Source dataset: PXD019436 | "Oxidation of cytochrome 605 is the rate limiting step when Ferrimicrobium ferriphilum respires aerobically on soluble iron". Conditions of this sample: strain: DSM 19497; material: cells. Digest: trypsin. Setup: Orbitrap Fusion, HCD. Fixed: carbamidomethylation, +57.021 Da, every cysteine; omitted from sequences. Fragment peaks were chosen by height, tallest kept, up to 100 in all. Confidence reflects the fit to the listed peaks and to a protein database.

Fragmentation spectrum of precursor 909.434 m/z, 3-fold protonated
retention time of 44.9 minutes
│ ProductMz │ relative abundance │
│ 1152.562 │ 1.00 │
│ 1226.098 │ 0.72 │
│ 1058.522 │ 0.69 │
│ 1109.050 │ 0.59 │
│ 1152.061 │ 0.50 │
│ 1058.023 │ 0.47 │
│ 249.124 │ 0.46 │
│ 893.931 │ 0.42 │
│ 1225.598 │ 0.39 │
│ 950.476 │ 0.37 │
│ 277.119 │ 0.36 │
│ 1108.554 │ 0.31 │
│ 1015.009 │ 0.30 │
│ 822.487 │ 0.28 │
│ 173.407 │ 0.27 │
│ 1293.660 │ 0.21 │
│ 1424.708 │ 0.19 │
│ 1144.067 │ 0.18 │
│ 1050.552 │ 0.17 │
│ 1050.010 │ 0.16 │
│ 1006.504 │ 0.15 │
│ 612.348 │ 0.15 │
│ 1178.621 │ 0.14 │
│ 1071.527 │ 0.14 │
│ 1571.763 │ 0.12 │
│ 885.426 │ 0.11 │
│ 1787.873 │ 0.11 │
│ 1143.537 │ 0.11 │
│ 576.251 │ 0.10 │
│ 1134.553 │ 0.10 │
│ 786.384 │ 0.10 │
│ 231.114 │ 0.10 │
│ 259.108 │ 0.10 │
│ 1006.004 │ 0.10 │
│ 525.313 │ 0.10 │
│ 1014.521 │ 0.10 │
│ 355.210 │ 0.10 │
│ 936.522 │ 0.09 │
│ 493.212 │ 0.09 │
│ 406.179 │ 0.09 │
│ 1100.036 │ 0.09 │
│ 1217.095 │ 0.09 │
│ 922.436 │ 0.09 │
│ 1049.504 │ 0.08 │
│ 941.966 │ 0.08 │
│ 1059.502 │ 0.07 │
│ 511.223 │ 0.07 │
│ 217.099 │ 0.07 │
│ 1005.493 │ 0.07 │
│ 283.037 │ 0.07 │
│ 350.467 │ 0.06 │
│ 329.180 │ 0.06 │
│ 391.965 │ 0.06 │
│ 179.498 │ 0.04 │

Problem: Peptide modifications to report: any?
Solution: Modifications to report: none.

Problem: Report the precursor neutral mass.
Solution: The expression (m/z − 1.00728) × 3 evaluates to 2725.280 Da.

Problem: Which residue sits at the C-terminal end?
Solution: It is lysine (K).

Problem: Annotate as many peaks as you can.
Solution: y3+ at 355.21 | y5+ at 525.31 | y6+ at 612.35 | y8+ at 822.49 | y9+ at 936.52 | y11+ at 1178.62 | y12+ at 1293.66 | y13+ at 1424.71 | y14+ at 1571.76 | y14++ at 786.38 | y16++ at 893.93 | y17++ at 950.48 | y18++ at 1014.52 | y19++ at 1058.02 | y20++ at 1108.55 | y21++ at 1152.06 | y22++ at 1225.60 | b2+ at 277.12 | b4+ at 511.22 | y16-NH3++ at 885.43 | y17-NH3++ at 941.97 | y18-H2O++ at 1005.49 | y18-NH3++ at 1006.00 | y19-NH3++ at 1049.50 | y20-NH3++ at 1100.04 | y21-NH3++ at 1143.54 | y22-NH3++ at 1217.10 | b2-H2O+ at 259.11 | b3-H2O+ at 406.18 | b4-H2O+ at 493.21 | b8-H2O+ at 922.44 | a2+ at 249.12 | y18-NH3++ 13C at 1006.50 | y19-NH3++ 13C at 1050.01 | y19++ 13C at 1058.52 | y20++ 13C at 1109.05 | y21++ 13C at 1152.56 | y22++ 13C at 1226.10

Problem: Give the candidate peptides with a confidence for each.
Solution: {"EFFSTSQLSQFMDQNNPLSGLAHK": 0.99}

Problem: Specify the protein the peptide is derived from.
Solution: DNA-directed RNA polymerase subunit beta (rpoB, A0A0D8FWV3), residues 394 to 417.

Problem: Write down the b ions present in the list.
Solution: b2 and b4.